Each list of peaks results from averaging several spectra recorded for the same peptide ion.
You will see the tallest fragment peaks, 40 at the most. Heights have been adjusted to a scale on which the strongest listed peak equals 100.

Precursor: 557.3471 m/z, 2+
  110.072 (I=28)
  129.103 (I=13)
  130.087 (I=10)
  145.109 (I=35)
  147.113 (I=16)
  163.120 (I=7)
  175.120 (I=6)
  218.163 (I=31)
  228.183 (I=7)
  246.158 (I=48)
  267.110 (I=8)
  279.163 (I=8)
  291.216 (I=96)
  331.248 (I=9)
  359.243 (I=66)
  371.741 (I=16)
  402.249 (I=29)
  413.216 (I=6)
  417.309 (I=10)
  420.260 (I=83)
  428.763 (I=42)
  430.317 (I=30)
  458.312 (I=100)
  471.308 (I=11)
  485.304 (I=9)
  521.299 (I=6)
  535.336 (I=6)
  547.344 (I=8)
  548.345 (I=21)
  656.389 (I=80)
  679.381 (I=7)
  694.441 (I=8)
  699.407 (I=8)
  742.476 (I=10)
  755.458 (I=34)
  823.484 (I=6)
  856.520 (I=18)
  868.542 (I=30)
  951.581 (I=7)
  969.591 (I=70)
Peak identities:
291.216  y1
420.260  y2
656.389  y4
755.458  y5
868.542  y6
246.158  b1
359.243  b2
458.312  b3
694.441  b5
823.484  b6
402.249  y2-H2O
218.163  a1
331.248  a2
430.317  a3
548.345  precursor-H2O++
267.110  internal HE
110.072  immonium H
145.109  tag ion
What it could be:
1. [+144.1021]-TLVVHEK[+144.1021] (0.98)
Modifications: an iTRAQ 4-plex tag on the N-terminus and an iTRAQ 4-plex tag on K7 | Theoretical neutral mass: 1112.6797 Da | Intensity explained: 71% | Cleavages seen: 5 of 6

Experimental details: Taxonomy: Plasmodium falciparum. Frag. method: HCD.